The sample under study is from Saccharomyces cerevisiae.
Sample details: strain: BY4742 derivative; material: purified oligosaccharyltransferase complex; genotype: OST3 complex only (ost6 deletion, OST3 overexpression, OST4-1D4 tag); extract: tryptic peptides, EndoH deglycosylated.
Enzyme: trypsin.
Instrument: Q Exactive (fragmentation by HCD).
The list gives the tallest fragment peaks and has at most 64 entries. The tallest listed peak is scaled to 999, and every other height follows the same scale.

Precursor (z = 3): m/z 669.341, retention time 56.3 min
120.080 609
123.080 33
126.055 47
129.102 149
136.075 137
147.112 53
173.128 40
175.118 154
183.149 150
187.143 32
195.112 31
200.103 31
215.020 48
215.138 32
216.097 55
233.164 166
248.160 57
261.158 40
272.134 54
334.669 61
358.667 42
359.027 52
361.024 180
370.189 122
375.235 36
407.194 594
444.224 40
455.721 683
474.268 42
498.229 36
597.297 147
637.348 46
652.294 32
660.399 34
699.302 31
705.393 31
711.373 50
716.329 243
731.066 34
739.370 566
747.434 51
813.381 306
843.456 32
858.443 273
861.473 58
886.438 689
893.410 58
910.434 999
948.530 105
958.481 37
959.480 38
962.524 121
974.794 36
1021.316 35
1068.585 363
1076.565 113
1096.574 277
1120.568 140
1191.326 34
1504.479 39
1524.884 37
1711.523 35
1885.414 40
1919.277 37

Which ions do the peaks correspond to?
m/z 120.080: immonium F
m/z 175.118: y1
m/z 195.112: PP internal
m/z 272.134: b2
m/z 334.669: b6++
m/z 358.667: y6++
m/z 370.189: b7++
m/z 407.194: y7++
m/z 455.721: y8++
m/z 498.229: b4
m/z 597.297: b5
m/z 699.302: y6-NH3
m/z 711.373: a7
m/z 716.329: y6
m/z 739.370: b7
m/z 813.381: y7
m/z 858.443: a8
m/z 886.438: b8
m/z 893.410: y8-NH3
m/z 910.434: y8
m/z 1068.585: a10
m/z 1096.574: b10
m/z 1120.568: y10

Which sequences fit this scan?
RDPEVAAFPLPPPNSNER (secure)

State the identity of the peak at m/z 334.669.
Assignment for m/z 334.669: b6++, i.e. the first 6 residues (RDPEVA), charge 2+.

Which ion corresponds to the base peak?
Assignment for m/z 910.434: y8, i.e. the last 8 residues (PPPNSNER), charge 1+.